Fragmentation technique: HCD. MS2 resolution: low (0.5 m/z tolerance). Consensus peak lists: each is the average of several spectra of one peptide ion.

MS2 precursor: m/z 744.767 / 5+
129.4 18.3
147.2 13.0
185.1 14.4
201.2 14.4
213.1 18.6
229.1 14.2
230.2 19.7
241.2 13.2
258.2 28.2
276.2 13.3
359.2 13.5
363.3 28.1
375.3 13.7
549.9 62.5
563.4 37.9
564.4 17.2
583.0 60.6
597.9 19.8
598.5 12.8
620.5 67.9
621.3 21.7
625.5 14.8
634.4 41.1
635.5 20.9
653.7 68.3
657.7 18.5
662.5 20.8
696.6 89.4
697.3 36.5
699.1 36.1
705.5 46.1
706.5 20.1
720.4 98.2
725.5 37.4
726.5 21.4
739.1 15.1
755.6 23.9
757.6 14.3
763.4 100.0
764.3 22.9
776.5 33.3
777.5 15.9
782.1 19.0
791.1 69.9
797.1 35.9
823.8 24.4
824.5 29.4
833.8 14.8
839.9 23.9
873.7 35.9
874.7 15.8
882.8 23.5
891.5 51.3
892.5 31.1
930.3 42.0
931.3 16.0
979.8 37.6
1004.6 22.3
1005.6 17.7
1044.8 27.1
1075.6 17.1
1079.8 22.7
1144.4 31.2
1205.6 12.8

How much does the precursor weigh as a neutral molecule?
Result 3718.799 Da; calc: (m/z − 1.00728) × 5.

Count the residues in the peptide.
A total of 34 residues.

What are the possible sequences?
RDLKPDPSENEDLHVLVEAETQEALDAAAGMVEK
Confidence: 99%

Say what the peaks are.
147.2 → y(1)
258.2 → y(2)-H2O
276.2 → y(2)
363.3 → b(6)++
375.3 → y(3)
563.4 → y(5)
564.4 → y(5) 13C
634.4 → y(6)
635.5 → y(6) 13C
653.7 → b(17)+++
696.6 → b(18)+++
699.1 → b(12)++
705.5 → y(7)
706.5 → y(7) 13C
720.4 → b(19)+++
725.5 → b(6)
726.5 → b(6) 13C
755.6 → b(13)++
763.4 → b(20)+++
776.5 → y(8)
777.5 → y(8) 13C
782.1 → y(15)++
797.1 → b(21)+++
873.7 → b(15)++
882.8 → b(23)+++
891.5 → y(9)
892.5 → y(9) 13C
930.3 → b(16)++
979.8 → b(17)++
1004.6 → y(10)
1005.6 → y(10) 13C
1075.6 → y(11)
1079.8 → b(19)++
1144.4 → b(20)++